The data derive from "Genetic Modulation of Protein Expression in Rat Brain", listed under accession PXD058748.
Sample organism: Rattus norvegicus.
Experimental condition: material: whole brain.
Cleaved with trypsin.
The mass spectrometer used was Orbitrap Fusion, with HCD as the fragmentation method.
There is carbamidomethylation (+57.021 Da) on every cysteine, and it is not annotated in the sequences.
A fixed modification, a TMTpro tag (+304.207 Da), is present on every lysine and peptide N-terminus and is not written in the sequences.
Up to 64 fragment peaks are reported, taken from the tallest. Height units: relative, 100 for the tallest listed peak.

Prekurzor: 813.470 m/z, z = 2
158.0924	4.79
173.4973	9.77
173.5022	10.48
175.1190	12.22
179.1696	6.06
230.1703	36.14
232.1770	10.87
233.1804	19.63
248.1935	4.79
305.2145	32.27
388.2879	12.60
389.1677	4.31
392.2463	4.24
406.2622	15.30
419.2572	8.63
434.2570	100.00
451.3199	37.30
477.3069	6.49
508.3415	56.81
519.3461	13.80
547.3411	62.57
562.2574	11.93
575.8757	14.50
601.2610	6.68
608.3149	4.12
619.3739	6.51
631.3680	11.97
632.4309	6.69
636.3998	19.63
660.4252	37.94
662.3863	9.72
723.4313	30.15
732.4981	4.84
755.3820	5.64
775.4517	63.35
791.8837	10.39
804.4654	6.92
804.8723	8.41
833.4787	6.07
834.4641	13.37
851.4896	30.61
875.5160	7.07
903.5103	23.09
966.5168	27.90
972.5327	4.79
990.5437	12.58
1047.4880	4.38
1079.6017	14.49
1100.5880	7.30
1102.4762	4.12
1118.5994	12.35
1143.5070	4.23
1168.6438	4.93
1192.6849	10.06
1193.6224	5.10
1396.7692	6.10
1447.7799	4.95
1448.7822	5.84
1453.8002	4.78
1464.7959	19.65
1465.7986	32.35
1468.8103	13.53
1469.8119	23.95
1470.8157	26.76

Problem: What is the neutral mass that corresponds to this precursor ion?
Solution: It comes to 1624.925 Da, via (m/z − 1.00728) × 2.

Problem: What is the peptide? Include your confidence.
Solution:
  EIIDQSQGK (confidence 99%)

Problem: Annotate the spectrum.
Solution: tag ion (305.2145), a1 (406.2622), b1 (434.2570), y1 (451.3199), y2 (508.3415), a2 (519.3461), b2 (547.3411), y3-NH3 (619.3739), a3 (632.4309), y3 (636.3998), b3 (660.4252), y4 (723.4313), b4 (775.4517), parent-H2O++ (804.4654), y5-H2O (833.4787), y5-NH3 (834.4641), y5 (851.4896), a5 (875.5160), b5 (903.5103), y6 (966.5168), b6-H2O (972.5327), b6 (990.5437), y7 (1079.6017), b7-H2O (1100.5880), b7 (1118.5994), y8 (1192.6849)

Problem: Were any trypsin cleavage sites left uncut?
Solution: No site was missed.

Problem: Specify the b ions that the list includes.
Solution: b1, b2, b3, b4, b5, b6 and b7.